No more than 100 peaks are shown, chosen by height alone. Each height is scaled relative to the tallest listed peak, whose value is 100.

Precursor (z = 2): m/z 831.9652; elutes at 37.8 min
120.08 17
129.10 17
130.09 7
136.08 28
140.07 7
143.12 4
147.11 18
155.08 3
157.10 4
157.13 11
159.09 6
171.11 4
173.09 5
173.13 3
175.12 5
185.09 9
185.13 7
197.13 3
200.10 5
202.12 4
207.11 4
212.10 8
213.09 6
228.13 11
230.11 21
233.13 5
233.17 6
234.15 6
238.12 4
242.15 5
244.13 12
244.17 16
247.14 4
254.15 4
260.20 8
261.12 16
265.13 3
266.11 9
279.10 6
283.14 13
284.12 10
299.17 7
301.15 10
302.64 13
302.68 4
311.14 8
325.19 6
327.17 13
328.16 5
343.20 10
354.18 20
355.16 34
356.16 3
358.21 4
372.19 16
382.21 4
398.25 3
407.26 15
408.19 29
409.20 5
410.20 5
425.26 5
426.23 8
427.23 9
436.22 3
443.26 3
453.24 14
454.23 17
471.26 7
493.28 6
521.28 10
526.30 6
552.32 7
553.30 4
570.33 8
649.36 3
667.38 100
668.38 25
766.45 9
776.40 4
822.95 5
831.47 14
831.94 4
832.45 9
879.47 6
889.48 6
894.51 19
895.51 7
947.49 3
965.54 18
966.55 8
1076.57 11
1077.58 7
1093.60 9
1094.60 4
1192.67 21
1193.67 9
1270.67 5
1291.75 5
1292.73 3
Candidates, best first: {"QTAAVVQAGAVPYFLK": "firm"}
Formula: C78H123N19O21
Calculated mass: 1661.9141 Da
Error: +1.1 ppm
Bond coverage: 13 of 15
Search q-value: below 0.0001
Protein: Importin subunit alpha (EmuJ_000479600, A0A068Y360)
Location: 145-160
Precursor neutral mass: 1661.916 Da
Order not shown by the fragments: Q1-T2, G9-A10
Interpreted peaks:
147.11  y1
260.20  y2
407.26  y3
667.38  y5
766.45  y6
894.51  y8
965.54  y9
1192.67  y11
1291.75  y12
230.11  b2
301.15  b3
372.19  b4
471.26  b5
570.33  b6
1093.60  b12
129.10  y1-H2O
130.09  y1-NH3
212.10  b2-H2O
213.09  b2-NH3
283.14  b3-H2O
284.12  b3-NH3
354.18  b4-H2O
355.16  b4-NH3
453.24  b5-H2O
454.23  b5-NH3
552.32  b6-H2O
553.30  b6-NH3
879.47  b10-H2O
1076.57  b12-NH3
202.12  a2
443.26  a5
822.95  precursor-H2O++
143.12  internal-AV-CO
155.08  internal-TA-H2O
171.11  internal-AV
173.09  internal-TA
197.13  internal-VP
200.10  internal-QA
228.13  internal-VQ
233.13  internal-PY-CO
242.15  internal-AAV
244.13  internal-TAA
261.12  internal-PY
299.17  internal-VQA
325.19  internal-GAVP
328.16  internal-QAGA
343.20  internal-TAAV
408.19  internal-PYF
521.28  internal-PYFL
120.08  imm. F
136.08  imm. Y
356.16  b4-NH3 13C
668.38  y5 13C
895.51  y8 13C
966.55  y9 13C
1077.58  b12-NH3 13C
1094.60  b12 13C
1193.67  y11 13C

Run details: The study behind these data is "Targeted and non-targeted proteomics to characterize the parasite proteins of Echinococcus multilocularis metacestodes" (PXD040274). The sample is from Echinococcus multilocularis. Experimental condition: material: metacestode vesicle tissue; method: nanoLC C18, Q Exactive, data-dependent label-free. For digestion, trypsin was used. Peptides were fragmented with HCD.